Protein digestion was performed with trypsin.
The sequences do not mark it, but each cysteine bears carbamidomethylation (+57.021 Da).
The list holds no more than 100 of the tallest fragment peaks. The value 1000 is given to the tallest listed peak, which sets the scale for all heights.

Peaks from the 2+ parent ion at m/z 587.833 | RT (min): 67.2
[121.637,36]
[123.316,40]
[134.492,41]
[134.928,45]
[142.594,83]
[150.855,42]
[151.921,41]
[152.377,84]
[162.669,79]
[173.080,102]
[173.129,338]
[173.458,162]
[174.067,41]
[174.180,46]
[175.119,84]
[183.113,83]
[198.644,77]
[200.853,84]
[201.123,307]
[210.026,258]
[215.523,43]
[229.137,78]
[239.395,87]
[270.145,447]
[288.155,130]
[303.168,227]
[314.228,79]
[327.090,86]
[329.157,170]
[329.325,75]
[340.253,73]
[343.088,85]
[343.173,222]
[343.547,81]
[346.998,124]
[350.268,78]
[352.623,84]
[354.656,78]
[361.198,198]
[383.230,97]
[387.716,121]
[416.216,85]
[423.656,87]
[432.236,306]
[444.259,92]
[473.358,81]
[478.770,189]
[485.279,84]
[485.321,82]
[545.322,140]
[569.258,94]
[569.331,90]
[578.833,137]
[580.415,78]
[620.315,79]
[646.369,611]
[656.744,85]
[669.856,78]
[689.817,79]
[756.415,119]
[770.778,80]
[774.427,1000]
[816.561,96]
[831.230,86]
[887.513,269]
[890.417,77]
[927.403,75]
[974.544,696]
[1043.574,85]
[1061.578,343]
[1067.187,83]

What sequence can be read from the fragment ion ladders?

The precursor at m/z 587.833 with charge 2+ has a neutral mass of 1173.651 Da.

y series, read from the C-terminus, starting from water plus a proton (19.018):
y1 175.119: +156.101 = R
y2 361.198: +186.079 = W
y3 432.236: +71.038 = A
y4 545.322: +113.086 = L/I
y5 646.369: +101.047 = T
y6 774.427: +128.058 = Q
y7 887.513: +113.086 = L/I
y8 974.544: +87.031 = S
y9 1061.578: +87.034 = S
Gap between the last y ion and the whole peptide (MH+): 113.08 = L/I

From a start of one proton (1.007), the b ions read from the N-terminal end:
b2 201.123: +200.116 = a gap, perhaps L/I + S, or T + V
b3 288.155: +87.032 = S

The spectrum matches LSSLQTLAWR, whose calculated mass is 1173.651 Da. Caveat: nothing in these steps tells L from I.

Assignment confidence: high
Marked peaks: 173.129: a(2); 175.119: y(1); 183.113: b(2)-H2O; 201.123: b(2); 270.145: b(3)-H2O; 288.155: b(3); 361.198: y(2); 383.230: b(4)-H2O; 387.716: y(6)++; 416.216: SSLQ internal; 432.236: y(3); 444.259: y(7)++; 478.770: y(8)-H2O++; 545.322: y(4); 578.833: precursor-H2O++; 646.369: y(5); 756.415: y(6)-H2O; 774.427: y(6); 887.513: y(7); 974.544: y(8); 1043.574: y(9)-H2O; 1061.578: y(9)